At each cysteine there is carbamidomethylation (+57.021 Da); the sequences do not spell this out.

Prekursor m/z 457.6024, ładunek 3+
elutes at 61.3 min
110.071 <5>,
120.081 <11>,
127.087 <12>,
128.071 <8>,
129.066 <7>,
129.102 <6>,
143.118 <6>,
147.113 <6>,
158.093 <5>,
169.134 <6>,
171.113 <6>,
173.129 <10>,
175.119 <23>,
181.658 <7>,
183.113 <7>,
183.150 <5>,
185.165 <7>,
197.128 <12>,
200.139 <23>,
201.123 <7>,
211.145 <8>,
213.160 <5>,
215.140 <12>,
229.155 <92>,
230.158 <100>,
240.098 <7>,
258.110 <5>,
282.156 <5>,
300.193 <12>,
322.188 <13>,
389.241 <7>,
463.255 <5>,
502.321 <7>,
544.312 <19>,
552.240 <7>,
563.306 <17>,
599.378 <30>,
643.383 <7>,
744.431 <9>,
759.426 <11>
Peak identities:
110.071  immonium H
129.066  b2
158.093  y1-NH3
175.119  y1
282.156  y5^2+
563.306  y5
759.426  y7
Putative peptide: AGAVLVTPVPHPGR
Conf.: 90%
Modified residues: none
Molecular formula: C62H103N19O16
Monoisotopic mass: 1369.7830 Da
Precursor error: +1.7 ppm
From protein: Conserved hypothetical alanine rich protein (Rv2695, I6Y1I1)
Residues: 34-47
Protein's organism: Mycobacterium tuberculosis
Neutral mass: 1369.785 Da
Order not fixed by the main ion series: A1-G2, A3-T7, P8-V9, P10-G13

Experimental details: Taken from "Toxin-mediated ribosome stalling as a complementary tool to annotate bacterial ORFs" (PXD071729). Derived from Mycobacterium tuberculosis H37Rv. Digest: trypsin. The spectra were recorded on Orbitrap Eclipse.